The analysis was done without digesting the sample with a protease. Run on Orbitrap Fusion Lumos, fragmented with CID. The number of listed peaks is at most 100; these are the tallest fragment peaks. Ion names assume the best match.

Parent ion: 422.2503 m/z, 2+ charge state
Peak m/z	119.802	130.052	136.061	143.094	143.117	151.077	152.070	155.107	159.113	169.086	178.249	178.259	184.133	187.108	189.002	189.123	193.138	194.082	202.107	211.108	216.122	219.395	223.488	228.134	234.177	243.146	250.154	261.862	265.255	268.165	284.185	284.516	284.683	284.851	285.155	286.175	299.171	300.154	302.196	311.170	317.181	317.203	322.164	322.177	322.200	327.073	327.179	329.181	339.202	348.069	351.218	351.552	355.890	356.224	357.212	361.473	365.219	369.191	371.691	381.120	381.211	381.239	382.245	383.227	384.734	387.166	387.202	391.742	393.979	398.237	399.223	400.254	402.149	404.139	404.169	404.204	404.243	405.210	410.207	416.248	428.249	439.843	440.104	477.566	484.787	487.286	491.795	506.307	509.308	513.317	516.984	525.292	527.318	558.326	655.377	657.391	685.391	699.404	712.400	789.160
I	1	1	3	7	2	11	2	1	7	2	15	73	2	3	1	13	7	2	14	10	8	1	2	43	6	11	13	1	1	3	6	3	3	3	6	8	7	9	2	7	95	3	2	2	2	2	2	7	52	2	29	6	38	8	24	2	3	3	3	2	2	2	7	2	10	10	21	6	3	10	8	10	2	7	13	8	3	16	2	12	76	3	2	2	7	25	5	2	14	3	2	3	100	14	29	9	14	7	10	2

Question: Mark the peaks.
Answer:
189.123 → y2 +GL
317.181 → y3 +Q
416.248 → y4 +V
487.286 → y5 +A
558.326 → y6 +A
657.391 → y7 +V
187.108 → b2 +SV
286.175 → b3 +V
357.212 → b4 +A
428.249 → b5 +A
527.318 → b6 +V
655.377 → b7 +Q
712.400 → b8 +G
299.171 → y3-H2O
300.154 → y3-NH3
398.237 → y4-H2O
399.223 → y4-NH3
268.165 → b3-H2O
339.202 → b4-H2O
509.308 → b6-H2O
159.113 → a2
400.254 → a5
228.134 → int. VQ
285.155 → int. VQG

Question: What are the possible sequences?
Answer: SVVAAVQGL
Estimated confidence: 0.99

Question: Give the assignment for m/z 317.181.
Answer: For m/z 317.181, the assignment is y3: the last 3 residues (QGL), charge 1+.